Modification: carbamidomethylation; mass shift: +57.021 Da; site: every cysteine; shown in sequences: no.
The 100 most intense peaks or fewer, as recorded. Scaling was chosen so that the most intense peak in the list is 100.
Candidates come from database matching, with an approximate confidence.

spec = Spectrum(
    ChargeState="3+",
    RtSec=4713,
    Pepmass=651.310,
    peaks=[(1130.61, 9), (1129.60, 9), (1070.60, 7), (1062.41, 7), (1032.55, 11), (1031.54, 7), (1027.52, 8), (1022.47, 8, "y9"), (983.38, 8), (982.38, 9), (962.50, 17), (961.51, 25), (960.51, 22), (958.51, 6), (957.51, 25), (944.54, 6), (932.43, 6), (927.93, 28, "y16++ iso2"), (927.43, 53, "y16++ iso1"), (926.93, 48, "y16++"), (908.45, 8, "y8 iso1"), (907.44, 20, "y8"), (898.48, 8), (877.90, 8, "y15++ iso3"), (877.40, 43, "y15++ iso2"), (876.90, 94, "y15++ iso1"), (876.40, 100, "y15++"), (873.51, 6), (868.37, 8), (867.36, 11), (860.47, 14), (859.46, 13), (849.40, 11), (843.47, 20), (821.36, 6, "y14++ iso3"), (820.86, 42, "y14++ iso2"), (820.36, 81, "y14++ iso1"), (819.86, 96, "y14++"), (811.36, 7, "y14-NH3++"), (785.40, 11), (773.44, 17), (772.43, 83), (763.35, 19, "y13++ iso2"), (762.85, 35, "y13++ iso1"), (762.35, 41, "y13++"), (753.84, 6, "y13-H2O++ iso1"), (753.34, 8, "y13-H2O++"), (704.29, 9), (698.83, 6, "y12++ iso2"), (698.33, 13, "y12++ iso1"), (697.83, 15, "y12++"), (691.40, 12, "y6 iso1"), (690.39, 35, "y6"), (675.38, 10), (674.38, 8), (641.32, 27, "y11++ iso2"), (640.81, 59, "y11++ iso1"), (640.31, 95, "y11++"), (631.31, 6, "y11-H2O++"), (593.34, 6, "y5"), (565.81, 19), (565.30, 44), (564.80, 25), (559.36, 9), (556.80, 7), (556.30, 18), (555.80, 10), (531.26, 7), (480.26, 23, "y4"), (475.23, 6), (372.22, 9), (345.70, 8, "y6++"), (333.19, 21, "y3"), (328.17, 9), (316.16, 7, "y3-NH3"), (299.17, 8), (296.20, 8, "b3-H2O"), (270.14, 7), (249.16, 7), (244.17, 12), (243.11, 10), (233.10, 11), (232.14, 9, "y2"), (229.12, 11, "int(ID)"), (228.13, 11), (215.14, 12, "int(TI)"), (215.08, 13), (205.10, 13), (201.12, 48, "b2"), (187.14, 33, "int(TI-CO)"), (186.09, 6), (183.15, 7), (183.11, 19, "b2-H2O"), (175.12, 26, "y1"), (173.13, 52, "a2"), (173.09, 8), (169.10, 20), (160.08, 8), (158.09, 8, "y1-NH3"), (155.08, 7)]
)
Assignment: VTIDEDTRDGCPLFTGR
How sure: very high, 99%
Share of listed intensity explained: 64%
Cleavages seen: 14 of 16
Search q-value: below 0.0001
Taxon: Ruegeria pomeroyi
Measured neutral mass: 1950.908 Da
Residues whose order the peaks leave open: T7-R8, G10-C11

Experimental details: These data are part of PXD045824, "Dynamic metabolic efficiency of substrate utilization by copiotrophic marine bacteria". Species listed for the study: Alteromonas macleodii and Ruegeria pomeroyi DSS-3. The proteins underwent trypsin digestion. Instrument | Orbitrap Fusion.